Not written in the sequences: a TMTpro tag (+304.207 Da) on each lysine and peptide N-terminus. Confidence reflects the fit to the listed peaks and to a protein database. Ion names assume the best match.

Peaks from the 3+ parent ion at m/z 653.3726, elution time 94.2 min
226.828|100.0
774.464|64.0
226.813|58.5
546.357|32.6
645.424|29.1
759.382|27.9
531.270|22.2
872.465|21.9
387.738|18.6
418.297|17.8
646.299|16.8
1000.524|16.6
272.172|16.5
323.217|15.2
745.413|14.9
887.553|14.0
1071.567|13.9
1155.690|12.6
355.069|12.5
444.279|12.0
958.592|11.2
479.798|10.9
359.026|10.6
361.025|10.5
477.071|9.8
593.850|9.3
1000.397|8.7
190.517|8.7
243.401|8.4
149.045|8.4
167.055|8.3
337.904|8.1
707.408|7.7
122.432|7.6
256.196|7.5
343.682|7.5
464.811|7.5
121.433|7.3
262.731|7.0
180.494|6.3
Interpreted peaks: {"y2": 272.172, "y4": 531.270, "y5": 646.299, "y6": 759.382, "y7": 872.465, "y8": 1000.524, "y9": 1071.567, "b1": 418.297, "b2": 546.357, "b3": 645.424, "b4": 774.464, "b5": 887.553, "b6": 958.592}
Shortlist:
1. LQVELAQLLDQMPR 99%
Theoretical neutral mass: 1957.0991 Da
Error: -1.6 ppm
Share of listed intensity explained: 43%
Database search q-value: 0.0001
Protein: GTPase HflX (hflX, Q6MM17)
Precursor neutral mass: 1957.096 Da
Stretches of unproven order: Q11-M12, P13-R14

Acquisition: Source species: Bdellovibrio bacteriovorus HD100. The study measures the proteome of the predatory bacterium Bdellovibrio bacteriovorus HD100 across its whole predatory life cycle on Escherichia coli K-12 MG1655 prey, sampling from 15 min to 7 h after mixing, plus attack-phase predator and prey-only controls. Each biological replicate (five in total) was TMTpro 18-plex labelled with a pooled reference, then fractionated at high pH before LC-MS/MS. Conditions of this sample: strain: HD100 and K-12 MG1655; material: cell pellet; genotype: wild type; medium: Ca/HEPES buffer. The sample was digested using trypsin. Tandem mass spectra were obtained on Orbitrap Fusion Lumos.